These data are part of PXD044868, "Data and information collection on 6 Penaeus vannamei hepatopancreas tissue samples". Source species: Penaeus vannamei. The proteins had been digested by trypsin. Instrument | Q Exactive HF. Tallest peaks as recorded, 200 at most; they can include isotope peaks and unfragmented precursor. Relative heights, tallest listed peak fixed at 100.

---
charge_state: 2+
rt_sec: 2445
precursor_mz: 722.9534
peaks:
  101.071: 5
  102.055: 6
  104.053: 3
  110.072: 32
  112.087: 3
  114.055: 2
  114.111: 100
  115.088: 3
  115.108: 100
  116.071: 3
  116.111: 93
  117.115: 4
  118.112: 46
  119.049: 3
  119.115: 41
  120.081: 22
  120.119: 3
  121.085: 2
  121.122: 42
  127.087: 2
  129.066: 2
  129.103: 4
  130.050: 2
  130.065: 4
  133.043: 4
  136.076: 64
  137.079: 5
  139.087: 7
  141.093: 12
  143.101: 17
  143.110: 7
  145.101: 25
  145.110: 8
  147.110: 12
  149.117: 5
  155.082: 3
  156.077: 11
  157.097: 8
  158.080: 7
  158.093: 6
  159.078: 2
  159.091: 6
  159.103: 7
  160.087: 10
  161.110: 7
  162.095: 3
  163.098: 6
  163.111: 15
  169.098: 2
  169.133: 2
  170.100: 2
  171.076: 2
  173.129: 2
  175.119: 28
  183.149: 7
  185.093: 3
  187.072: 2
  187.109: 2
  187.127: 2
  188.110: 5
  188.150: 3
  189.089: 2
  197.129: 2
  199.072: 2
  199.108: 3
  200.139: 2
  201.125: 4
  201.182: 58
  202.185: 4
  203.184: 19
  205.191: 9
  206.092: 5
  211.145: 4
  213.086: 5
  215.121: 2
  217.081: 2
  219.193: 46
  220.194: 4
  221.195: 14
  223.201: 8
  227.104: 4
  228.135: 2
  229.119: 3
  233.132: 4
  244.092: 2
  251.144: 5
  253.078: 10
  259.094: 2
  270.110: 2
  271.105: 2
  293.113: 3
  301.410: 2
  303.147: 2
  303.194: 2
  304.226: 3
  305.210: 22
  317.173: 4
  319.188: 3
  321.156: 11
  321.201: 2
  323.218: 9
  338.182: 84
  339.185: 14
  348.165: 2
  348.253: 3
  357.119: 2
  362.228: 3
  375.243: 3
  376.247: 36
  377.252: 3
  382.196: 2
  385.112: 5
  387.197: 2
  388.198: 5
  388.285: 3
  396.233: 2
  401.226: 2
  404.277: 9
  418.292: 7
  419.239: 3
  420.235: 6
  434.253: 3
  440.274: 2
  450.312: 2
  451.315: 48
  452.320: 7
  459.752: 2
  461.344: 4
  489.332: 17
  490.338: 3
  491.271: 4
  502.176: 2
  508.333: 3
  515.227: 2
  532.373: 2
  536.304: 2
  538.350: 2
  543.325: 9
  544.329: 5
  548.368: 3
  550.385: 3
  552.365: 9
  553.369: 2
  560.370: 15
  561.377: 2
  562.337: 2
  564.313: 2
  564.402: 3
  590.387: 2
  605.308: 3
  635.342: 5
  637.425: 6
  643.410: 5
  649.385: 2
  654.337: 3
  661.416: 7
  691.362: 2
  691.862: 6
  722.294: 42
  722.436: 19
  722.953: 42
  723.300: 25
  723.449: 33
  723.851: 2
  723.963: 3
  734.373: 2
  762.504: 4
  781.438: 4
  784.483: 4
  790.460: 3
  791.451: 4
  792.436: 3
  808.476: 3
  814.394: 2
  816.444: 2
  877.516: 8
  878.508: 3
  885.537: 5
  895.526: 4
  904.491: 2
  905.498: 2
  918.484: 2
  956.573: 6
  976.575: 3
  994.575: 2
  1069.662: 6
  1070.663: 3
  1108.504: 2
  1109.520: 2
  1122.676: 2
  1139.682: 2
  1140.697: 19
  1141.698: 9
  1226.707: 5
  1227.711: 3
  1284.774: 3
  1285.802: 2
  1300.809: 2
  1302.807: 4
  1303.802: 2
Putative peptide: (itraq8)-ALATFSVK(itraq8) (almost certain, 99%)
Modifications: an iTRAQ 8-plex tag on the N-terminus and an iTRAQ 8-plex tag on K8
Chemical formula: C53[13C]14H113N15[15N]2O17
Precursor mass error: +0.8 ppm
Species: Penaeus vannamei
Order taken from the database: none
Annotation:
- 451.315: y1
- 550.385: y2
- 637.425: y3
- 784.483: y4
- 885.537: y5
- 956.573: y6
- 1069.662: y7
- 376.247: b1
- 489.332: b2
- 560.370: b3
- 661.416: b4
- 808.476: b5
- 895.526: b6
- 994.575: b7
- 643.410: b4-H2O
- 790.460: b5-H2O
- 877.516: b6-H2O
- 976.575: b7-H2O
- 348.253: a1
- 461.344: a2
- 532.373: a3
- 722.953: parent++
- 305.210: tag ion
- 114.111: reporter ion
- 115.108: reporter ion
- 116.111: reporter ion
- 117.115: reporter ion
- 118.112: reporter ion
- 119.115: reporter ion
- 120.119: reporter ion
- 121.122: reporter ion
- 377.252: b1 13C
- 452.320: y1 13C
- 490.338: b2 13C
- 561.377: b3 13C
- 723.449: parent++ 13C
- 1070.663: y7 13C